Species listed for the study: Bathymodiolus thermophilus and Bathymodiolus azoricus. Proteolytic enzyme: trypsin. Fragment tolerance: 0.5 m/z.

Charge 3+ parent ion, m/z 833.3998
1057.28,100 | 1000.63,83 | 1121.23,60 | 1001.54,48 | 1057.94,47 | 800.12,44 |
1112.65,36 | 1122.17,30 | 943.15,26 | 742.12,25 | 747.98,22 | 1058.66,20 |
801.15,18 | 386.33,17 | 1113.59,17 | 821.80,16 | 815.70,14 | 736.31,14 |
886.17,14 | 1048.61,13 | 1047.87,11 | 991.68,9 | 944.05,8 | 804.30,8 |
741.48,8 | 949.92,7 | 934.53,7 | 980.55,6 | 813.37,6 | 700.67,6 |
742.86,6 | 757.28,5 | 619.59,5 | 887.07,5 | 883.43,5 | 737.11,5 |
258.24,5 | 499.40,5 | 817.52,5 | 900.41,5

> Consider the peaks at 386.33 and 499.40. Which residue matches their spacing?
It works out to 113.07, which fits leucine or isoleucine (L/I) (residue mass 113.08).

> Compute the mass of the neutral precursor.
The expression (m/z − 1.00728) × 3 evaluates to 2497.178 Da.

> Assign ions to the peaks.
y10++: 619.59
y13++ +PTY: 800.12
y15++ +TA: 886.17
y16++ +N: 943.15
y17++ +D: 1000.63
y18++ +I: 1057.28
y19++ +Q: 1121.23
y19+++: 747.98
b2 +AW: 258.24
b3 +Q: 386.33
b4 +I: 499.40
b8: 900.41
b14++: 817.52
y17-H2O++: 991.68
b8-NH3: 883.43

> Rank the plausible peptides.
- AWQIDNTAPTYEKDDTLDFVR: very high